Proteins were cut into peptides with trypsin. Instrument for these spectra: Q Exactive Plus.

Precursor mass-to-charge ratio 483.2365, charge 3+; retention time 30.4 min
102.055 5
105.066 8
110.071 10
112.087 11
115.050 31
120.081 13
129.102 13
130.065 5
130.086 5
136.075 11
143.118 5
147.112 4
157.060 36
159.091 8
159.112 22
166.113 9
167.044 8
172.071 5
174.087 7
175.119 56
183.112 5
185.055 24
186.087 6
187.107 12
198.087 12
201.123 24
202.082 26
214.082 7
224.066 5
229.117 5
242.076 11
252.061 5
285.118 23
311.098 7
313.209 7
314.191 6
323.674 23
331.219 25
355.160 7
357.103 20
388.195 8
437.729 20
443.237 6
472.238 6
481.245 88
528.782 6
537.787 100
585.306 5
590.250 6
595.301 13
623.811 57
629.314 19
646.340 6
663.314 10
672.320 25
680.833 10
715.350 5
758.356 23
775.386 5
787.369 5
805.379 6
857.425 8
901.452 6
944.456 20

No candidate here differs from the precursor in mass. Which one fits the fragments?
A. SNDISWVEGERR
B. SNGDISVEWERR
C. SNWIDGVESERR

B

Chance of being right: 99%
Peak identities: 537.79 [y8²⁺], 481.25 [y7²⁺], 623.81 [y10²⁺], 175.12 [y1], 202.08 [b2], 672.32 [y11-NH3²⁺], 331.22 [y2], 185.06 [b2-NH3], 201.12 [int(IS)], 323.67 [y4²⁺], 758.36 [y5-NH3], 159.11 [int(SV-CO)], 944.46 [y7-NH3], 437.73 [y6²⁺], 357.10 [b4-NH3], 629.31 [y4-NH3], 595.30 [y9²⁺], 187.11 [int(SV)], 112.09 [Imm-R-NH3], 242.08 [b3-NH3], 680.83 [y11²⁺], 166.11 [y2²⁺], 159.09 [Imm-W], 857.43 [y6-NH3], 388.20 [y5²⁺], 313.21 [y2-H2O], 174.09 [a2], 528.78 [y8-H2O²⁺], 443.24 [y3-NH3], 314.19 [y2-NH3], 472.24 [y7-H2O²⁺], 646.34 [y4], 229.12 [int(DI)], 102.06 [Imm-E], 172.07 [int(NG)], 775.39 [y5], 183.11 [int(IS-H2O)]